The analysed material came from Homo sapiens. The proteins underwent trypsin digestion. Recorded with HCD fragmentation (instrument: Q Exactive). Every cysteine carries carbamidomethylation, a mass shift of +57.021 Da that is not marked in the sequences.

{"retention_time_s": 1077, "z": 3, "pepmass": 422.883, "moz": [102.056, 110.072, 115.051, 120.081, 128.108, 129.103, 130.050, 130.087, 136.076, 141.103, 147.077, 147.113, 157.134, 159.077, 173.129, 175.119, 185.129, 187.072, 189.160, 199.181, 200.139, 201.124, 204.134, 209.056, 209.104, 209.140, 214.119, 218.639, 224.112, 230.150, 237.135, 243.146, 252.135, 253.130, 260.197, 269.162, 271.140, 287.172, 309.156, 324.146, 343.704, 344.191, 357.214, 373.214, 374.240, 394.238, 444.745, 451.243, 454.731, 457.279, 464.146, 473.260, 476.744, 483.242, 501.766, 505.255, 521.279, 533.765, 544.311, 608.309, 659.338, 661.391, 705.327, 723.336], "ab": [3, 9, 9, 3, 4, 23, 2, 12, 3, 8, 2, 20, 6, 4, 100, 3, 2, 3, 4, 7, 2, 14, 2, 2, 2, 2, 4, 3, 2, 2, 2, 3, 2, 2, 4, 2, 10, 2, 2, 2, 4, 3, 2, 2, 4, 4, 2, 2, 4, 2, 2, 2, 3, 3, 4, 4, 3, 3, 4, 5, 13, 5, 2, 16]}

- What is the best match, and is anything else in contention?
  #1 SLTK[GG]DSM[Oxidation]NIK	99%

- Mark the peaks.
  {"173.129": "a2+", "129.103": "y1-H2O+", "147.113": "y1+", "723.336": "y6+", "201.124": "b2+", "659.338": "b5+", "130.087": "y1-NH3+", "608.309": "y5+", "374.240": "y3+", "544.311": "b4+", "501.766": "y8-CH4SO++", "260.197": "y2+", "344.191": "internal TK[GG]", "483.242": "y7++", "533.765": "y8++", "521.279": "y4+", "451.243": "y7-CH4SO++", "357.214": "y3-NH3+", "705.327": "y6-H2O+", "457.279": "y4-CH4SO+", "464.146": "internal DSM[Oxidation]N"}